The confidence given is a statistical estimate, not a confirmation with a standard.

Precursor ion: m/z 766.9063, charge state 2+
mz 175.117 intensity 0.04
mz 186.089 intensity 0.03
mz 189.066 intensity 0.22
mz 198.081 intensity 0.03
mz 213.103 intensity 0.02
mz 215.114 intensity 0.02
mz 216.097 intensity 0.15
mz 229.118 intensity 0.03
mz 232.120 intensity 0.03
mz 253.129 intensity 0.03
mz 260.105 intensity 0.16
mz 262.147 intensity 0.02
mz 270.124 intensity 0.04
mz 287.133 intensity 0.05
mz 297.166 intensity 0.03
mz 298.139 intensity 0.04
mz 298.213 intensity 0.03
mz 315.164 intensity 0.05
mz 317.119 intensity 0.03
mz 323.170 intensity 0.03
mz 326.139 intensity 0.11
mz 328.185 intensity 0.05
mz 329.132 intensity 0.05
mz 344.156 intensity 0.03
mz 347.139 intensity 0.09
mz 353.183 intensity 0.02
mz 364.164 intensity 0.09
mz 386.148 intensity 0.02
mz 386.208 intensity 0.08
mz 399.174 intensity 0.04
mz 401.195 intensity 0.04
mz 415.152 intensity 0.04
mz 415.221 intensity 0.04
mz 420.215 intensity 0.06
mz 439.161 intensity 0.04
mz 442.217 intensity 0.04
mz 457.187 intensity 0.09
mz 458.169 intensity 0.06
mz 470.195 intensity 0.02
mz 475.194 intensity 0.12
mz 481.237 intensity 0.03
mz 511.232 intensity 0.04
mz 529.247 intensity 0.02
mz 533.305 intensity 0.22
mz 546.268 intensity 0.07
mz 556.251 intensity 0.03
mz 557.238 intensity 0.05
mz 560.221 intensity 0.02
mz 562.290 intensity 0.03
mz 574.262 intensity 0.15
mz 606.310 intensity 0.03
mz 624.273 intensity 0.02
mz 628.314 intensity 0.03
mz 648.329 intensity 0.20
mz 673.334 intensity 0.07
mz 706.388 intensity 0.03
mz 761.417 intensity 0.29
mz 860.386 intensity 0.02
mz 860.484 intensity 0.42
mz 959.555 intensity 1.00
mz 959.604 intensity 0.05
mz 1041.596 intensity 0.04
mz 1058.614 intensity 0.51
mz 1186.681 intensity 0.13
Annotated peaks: {"y1": 175.117, "y2": 262.147, "y4": 420.215, "y5": 533.305, "y6": 648.329, "y7": 761.417, "y8": 860.484, "y9": 959.555, "y10": 1058.614, "y11": 1186.681, "b2": 189.066, "b3": 260.105, "b4": 347.139, "b5": 475.194, "b6": 574.262, "b7": 673.334, "y10-NH3": 1041.596, "b4-H2O": 329.132, "b5-H2O": 457.187, "b5-NH3": 458.169, "b6-H2O": 556.251, "b6-NH3": 557.238, "a6": 546.268, "int. SQ": 216.097, "int. ID": 229.118, "int. ASQ": 287.133, "int. VVV": 298.213, "int. SQV": 315.164, "int. VID": 328.185, "int. GASQ": 344.156}
Interpretation: MGASQVVVIDLSASR
Confidence: 99%
Mods: none | Theoretical neutral mass: 1531.8028 Da | Precursor mass error: -3.1 ppm | Matched intensity: 78% | Cleavages seen: 12 of 14 | Organism: Rattus norvegicus | Peptide ends: one end was not made by the enzyme | Residues whose order the peaks leave open: M1-G2, S12-A13

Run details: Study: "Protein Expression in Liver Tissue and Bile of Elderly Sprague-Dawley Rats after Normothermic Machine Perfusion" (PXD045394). Source organism: Rattus norvegicus. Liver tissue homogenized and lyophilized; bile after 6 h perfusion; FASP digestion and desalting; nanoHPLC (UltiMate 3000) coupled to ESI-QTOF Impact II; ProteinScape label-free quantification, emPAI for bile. Sample conditions: strain: Sprague-Dawley; material: liver tissue. Digestion enzyme: trypsin. Mass spectrometer: impact II.